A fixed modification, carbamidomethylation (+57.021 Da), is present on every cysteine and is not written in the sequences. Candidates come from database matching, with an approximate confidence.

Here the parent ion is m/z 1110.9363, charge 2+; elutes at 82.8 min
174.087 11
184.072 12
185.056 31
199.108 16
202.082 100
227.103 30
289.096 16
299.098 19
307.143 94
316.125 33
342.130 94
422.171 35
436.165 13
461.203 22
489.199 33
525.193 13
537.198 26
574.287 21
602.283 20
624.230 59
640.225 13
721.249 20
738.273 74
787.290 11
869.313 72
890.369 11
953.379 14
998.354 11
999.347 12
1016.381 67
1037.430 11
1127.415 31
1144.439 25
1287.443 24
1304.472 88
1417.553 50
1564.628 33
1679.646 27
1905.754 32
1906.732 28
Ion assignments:
ion	m/z
a2	174.087
b2-H2O	184.072
b2-NH3	185.056
int(PE-CO)	199.108
b2	202.082
int(PE)	227.103
int(CQ)	289.096
b3-NH3	299.098
y2	307.143
b3	316.125
int(PED)	342.130
y3	422.171
int(CQF)	436.165
int(PEDF)	489.199
b5-NH3	525.193
y4	537.198
int(PEDFL)	602.283
y5	624.230
b6-NH3	640.225
y6-NH3	721.249
y6	738.273
b7-NH3	787.290
y7	869.313
y15++	953.379
y8-NH3	999.347
y8	1016.381
y9-NH3	1127.415
y9	1144.439
y10-NH3	1287.443
y10	1304.472
y11	1417.553
y12	1564.628
y13	1679.646
y15	1905.754
Best candidate: NSNPEDFLCQFMNSDDCK (0.99)
Monoisotopic mass: 2219.8558 Da; Mass error: +1.0 ppm; Bond coverage: 14 of 17

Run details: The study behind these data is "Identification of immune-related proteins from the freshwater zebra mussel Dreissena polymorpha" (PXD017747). The sample was obtained from Dreissena polymorpha. Cleaved with trypsin. Source instrument: Q Exactive HF.